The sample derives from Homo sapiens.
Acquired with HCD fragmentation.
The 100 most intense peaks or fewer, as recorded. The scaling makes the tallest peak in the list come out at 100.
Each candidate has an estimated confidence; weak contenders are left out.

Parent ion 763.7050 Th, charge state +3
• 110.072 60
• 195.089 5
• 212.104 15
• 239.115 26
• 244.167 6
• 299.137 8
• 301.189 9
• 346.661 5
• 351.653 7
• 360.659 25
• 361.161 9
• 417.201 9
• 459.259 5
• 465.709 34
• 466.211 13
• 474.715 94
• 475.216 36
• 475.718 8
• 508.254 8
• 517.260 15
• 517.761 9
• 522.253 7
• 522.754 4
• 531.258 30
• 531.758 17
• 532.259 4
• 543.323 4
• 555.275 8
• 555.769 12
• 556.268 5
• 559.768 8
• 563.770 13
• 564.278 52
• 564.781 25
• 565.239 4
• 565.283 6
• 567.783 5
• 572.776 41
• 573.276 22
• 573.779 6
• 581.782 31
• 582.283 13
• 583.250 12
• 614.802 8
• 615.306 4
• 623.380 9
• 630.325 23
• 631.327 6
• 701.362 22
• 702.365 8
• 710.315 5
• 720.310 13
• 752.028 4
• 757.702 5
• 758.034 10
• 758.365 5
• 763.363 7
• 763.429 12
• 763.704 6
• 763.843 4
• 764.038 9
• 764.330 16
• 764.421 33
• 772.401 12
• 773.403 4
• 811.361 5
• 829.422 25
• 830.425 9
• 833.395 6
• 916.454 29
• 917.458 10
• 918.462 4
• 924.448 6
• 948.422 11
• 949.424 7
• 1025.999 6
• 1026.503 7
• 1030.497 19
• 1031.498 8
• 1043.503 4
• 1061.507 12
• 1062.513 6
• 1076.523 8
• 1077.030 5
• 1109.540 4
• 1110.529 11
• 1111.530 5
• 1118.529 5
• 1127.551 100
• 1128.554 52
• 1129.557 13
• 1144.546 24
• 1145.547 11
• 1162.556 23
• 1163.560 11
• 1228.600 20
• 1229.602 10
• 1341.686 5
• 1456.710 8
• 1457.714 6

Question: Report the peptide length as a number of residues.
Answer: 24 residues.

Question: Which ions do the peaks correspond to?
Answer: imm. H (110.072); internal PN (212.104); b2 (239.115); y2 (244.167); internal PNS (299.137); y3 (301.189); b7-H2O^2+ (351.653); b7^2+ (360.659); b7^2+ isotope (361.161); b8^2+ (417.201); y5 (459.259); b9-H2O^2+ (465.709); b9-H2O^2+ isotope (466.211); b9^2+ (474.715); b9^2+ isotope (475.216); b9^2+ 2nd isotope (475.718); b10-H2O^2+ (522.253); b10-H2O^2+ isotope (522.754); b10^2+ (531.258); b10^2+ isotope (531.758); b10^2+ 2nd isotope (532.259); y13-H2O^2+ (555.275); y13-NH3^2+ (555.769); y13-NH3^2+ isotope (556.268); y13^2+ (564.278); y13^2+ isotope (564.781); b6-H2O (565.239); y13^2+ 2nd isotope (565.283); b11-H2O^2+ (572.776); b11-H2O^2+ isotope (573.276); b11-H2O^2+ 2nd isotope (573.779); b11^2+ (581.782); b11^2+ isotope (582.283); b6 (583.250); y14^2+ (614.802); y14^2+ isotope (615.306); y7 (630.325); y7 isotope (631.327); y8 (701.362); y8 isotope (702.365); b7 (720.310); prec-H2O^3+ (757.702); prec-NH3^3+ (758.034); prec-NH3^3+ isotope (758.365); prec^3+ (763.704); prec^3+ isotope (764.038); y9 (772.401); y9 isotope (773.403); y10 (829.422); y10 isotope (830.425); b8 (833.395); y11 (916.454); y11 isotope (917.458); y11 2nd isotope (918.462); b9 (948.422); b9 isotope (949.424); y22^2+ (1025.999); y22^2+ isotope (1026.503); y12 (1030.497); y12 isotope (1031.498); b10-H2O (1043.503); b10 (1061.507); b10 isotope (1062.513); y23^2+ (1076.523); y23^2+ isotope (1077.030); y13-H2O (1109.540); y13-NH3 (1110.529); y13-NH3 isotope (1111.530); y13 (1127.551); y13 isotope (1128.554); y13 2nd isotope (1129.557); b11-H2O (1144.546); b11-H2O isotope (1145.547); b11 (1162.556); b11 isotope (1163.560); y14 (1228.600); y14 isotope (1229.602); y15 (1341.686); y16 (1456.710); y16 isotope (1457.714)

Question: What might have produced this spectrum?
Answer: HTSEGAHLDITPNSGAAGNSAGPK, confident